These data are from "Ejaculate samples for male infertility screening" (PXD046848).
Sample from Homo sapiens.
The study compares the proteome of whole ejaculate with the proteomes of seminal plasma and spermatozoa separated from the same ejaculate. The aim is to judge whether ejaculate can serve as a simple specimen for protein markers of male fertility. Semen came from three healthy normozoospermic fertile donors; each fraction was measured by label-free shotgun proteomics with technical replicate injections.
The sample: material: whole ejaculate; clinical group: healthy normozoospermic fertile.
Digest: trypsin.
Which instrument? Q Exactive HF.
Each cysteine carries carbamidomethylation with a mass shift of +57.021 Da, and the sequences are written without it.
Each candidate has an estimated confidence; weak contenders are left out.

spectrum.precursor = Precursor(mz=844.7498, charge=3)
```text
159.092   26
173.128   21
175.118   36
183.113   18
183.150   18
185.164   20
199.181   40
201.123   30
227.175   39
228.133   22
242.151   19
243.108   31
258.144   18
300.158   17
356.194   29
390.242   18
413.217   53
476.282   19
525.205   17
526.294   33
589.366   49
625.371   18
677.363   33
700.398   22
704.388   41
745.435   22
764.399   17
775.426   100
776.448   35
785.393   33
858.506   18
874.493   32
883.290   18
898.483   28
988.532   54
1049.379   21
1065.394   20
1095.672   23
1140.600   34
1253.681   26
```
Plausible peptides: unidentified
Measured neutral mass: 2531.228 Da